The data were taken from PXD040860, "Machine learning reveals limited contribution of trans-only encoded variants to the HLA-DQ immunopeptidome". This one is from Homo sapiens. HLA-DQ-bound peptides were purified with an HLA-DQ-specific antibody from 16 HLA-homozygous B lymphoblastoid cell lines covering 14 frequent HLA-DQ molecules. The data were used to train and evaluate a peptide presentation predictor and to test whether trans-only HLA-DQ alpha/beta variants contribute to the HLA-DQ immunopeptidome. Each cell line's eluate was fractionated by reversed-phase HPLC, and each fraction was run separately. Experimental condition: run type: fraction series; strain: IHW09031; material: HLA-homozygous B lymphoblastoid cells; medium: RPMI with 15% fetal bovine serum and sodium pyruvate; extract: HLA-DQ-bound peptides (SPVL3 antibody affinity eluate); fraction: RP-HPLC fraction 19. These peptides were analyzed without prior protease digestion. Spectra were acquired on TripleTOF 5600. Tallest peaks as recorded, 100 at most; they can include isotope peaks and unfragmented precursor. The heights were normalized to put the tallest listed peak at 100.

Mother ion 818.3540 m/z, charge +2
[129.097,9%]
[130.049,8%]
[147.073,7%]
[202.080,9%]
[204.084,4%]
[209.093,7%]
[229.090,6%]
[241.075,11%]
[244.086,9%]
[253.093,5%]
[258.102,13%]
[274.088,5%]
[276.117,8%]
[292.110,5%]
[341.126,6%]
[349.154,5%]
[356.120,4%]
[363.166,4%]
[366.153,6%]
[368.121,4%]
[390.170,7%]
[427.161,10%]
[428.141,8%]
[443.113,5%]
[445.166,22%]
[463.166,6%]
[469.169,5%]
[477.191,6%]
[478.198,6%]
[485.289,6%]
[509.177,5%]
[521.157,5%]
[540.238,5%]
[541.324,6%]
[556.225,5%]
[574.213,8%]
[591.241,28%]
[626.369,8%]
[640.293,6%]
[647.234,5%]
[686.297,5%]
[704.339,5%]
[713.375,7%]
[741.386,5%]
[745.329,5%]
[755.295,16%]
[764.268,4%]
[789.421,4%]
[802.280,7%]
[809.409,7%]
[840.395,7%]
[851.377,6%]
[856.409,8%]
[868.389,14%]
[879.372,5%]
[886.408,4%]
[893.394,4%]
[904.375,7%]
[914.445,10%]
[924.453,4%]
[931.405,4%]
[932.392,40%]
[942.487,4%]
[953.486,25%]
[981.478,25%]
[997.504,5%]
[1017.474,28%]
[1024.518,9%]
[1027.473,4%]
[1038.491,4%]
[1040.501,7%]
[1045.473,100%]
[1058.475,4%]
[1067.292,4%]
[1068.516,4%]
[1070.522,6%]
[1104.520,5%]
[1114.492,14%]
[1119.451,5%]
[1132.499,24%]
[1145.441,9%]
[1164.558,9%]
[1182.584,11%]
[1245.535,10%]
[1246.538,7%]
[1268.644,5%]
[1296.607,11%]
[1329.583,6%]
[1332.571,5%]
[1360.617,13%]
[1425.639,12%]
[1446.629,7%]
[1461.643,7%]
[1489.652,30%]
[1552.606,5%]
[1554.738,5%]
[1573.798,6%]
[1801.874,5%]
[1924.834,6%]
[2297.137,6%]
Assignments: {"147.073": "y1 +Q", "276.117": "y2 +E", "591.241": "y5 +AED", "904.375": "y9", "1119.451": "y11 +SQ", "931.405": "b9", "1045.473": "b11 +GG", "1245.535": "b13 +AE", "1360.617": "b14 +D", "1489.652": "b15 +E", "745.329": "b15++", "130.049": "y1-NH3", "258.102": "y2-H2O", "574.213": "y5-NH3", "886.408": "y9-H2O", "1027.473": "b11-H2O", "1017.474": "a11", "1332.571": "a14", "1246.538": "b13 iso1"}
Putative peptide: CGLQDSQKAGGAEDEQ (0.90)
PTMs: none
Molecular formula: C63H102N20O29S
Calculated monoisotopic mass: 1634.6842 Da
Matched intensity: 32%
Organism: Homo sapiens
Neutral mass: 1634.693 Da
Order not shown by the fragments: C1-D5, S6-Q7, K8-A9, A12-E13